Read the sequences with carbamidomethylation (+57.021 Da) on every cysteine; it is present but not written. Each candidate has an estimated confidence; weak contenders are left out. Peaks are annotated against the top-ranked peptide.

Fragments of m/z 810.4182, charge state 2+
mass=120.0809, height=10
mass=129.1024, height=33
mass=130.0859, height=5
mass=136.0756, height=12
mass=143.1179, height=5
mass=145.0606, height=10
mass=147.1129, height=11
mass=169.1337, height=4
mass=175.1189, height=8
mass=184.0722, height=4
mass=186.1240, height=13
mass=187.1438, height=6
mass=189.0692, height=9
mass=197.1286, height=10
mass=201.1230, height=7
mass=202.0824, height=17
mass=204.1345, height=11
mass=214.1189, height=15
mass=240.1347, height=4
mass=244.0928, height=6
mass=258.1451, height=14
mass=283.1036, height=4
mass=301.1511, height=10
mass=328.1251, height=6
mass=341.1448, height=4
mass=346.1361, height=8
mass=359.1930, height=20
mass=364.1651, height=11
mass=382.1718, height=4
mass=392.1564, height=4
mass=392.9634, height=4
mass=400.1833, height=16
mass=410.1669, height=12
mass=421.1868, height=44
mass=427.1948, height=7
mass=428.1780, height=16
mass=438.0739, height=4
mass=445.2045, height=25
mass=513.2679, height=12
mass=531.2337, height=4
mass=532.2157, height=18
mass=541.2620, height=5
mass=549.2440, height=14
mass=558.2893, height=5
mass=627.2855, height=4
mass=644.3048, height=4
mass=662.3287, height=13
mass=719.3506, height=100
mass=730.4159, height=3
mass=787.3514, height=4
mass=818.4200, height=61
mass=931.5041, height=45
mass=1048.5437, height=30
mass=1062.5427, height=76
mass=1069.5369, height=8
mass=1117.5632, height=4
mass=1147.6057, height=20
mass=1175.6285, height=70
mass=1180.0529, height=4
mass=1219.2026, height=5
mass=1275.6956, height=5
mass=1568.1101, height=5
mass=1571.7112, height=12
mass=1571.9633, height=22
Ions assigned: y(1)-H2O = 129.1024 | y(1)-NH3 = 130.0859 | b(2) = 145.0606 | y(1) = 147.1129 | internal SN-H2O = 184.0722 | y(2)-H2O = 186.1240 | internal SN = 202.0824 | y(2) = 204.1345 | internal NV = 214.1189 | internal SNV = 301.1511 | b(4)-H2O = 328.1251 | b(4) = 346.1361 | y(3) = 364.1651 | y(4) = 421.1868 | b(5)-H2O = 427.1948 | b(5)-NH3 = 428.1780 | b(5) = 445.2045 | y(5)-NH3 = 532.2157 | b(6)-NH3 = 541.2620 | y(5) = 549.2440 | b(6) = 558.2893 | y(6) = 662.3287 | y(7) = 719.3506 | y(8) = 818.4200 | y(9) = 931.5041 | y(10) = 1062.5427 | y(11) = 1175.6285
Call: GSSNVIMLVGLQGCGK
How sure: 99%
Modifications: only the fixed ones; Molecular formula: C67H118N20O22S2; Calculated monoisotopic mass: 1618.8171 Da; Error: +2.9 ppm; Share of listed intensity explained: 68%; Bonds covered: 13 of 15; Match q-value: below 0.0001; From protein: Signal recognition particle 54 kDa protein (G4VKV4); Protein positions: 99-114; Measured neutral mass: 1618.822 Da; Order not shown by the fragments: G1-S2, S3-N4

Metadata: Sample origin: Schistosoma mansoni. Recorded for this sample: material: esophageal fragment; time: adult, 45 days after mouse infection. Proteolysis: trypsin.